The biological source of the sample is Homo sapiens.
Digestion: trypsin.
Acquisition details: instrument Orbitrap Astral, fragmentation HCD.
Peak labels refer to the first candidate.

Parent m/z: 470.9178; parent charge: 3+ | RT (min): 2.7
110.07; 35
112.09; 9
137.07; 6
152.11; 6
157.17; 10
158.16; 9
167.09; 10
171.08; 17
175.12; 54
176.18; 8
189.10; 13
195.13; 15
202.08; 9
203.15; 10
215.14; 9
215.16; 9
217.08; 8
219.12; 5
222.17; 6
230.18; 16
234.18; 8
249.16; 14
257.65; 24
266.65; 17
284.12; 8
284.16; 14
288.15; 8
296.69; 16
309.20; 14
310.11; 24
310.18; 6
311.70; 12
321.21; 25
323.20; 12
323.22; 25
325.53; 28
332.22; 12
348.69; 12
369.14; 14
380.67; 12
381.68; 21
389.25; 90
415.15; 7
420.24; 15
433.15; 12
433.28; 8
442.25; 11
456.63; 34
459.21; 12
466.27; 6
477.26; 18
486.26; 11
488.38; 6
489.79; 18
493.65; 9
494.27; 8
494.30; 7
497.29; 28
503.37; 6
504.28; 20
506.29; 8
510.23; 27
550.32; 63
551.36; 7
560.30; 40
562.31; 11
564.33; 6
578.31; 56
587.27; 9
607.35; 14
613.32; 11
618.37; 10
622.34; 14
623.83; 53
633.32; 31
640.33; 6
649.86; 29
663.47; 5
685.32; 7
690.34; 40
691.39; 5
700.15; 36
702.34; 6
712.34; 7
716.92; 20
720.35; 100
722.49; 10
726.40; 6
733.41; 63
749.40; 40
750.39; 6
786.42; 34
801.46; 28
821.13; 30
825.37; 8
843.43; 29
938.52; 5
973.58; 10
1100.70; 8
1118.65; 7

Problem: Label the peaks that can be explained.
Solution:
112.09	imm(R-NH3)
175.12	y(1)
195.13	y(3)++
389.25	y(3)
420.24	b(1)
433.15	int SEDT
477.26	b(2)
486.26	y(4)-H2O
504.28	y(4)
550.32	a(3)
560.30	b(3)-H2O
578.31	b(3)
633.32	y(5)
691.39	b(4)
702.34	y(6)-H2O
720.35	y(6)

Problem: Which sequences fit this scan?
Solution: (+304.21)-DGTISEDTIR 0.99

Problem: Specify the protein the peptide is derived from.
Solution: Tumor susceptibility gene 101 protein (TSG101, Q99816), residues 218 to 227.

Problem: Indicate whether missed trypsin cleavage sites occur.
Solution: Zero.

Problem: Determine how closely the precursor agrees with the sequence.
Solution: The theoretical value, m/z 470.9180, yields a relative error of -0.5 ppm.

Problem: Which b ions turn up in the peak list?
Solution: b1, b2, b3 and b4.